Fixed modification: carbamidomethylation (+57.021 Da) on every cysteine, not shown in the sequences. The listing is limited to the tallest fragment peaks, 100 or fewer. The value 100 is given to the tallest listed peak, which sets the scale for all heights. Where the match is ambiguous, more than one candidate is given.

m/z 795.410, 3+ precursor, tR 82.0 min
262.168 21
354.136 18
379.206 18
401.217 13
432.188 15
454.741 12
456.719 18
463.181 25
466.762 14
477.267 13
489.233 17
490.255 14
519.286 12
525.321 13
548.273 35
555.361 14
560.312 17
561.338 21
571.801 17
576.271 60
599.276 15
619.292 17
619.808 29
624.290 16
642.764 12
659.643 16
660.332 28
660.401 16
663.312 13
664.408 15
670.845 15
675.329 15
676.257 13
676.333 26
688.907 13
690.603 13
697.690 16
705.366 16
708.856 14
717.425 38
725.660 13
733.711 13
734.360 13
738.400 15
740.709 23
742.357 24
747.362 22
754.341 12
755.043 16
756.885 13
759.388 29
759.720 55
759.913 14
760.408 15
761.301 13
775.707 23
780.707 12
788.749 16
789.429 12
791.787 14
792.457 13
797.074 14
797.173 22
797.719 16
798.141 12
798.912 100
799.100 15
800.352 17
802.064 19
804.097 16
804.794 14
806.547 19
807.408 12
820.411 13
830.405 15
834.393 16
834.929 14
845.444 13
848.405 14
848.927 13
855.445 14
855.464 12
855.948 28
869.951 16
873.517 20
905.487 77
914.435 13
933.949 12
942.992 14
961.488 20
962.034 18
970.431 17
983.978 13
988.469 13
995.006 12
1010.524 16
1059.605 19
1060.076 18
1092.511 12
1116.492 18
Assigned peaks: 561.338: y5+ | 660.401: y6+ | 717.425: y7+ | 873.517: y9+ | 1059.605: y10+ | 798.912: y15++ | 855.445: y16++ | 463.181: b4+ | 576.271: b5+ | 675.329: b6+ | 619.808: b11++ | 663.312: b12++ | 834.393: b15++ | 1010.524: y19-NH3++ | 747.362: b13-H2O++ | 548.273: a5+ | 489.233: int(PYDL)
What it could be:
1. SPYDLVLPTHDSWGVGVSVVTR, highly likely, 90%
PTMs: none | Calculated monoisotopic mass: 2383.2172 Da

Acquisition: Sample organism: Adineta vaga. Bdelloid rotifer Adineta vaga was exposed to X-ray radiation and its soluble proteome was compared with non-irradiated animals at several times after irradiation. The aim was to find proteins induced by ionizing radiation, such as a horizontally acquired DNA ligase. Sample conditions: material: whole animal soluble protein extract. The protease used was trypsin. Instrument for these spectra: timsTOF Pro.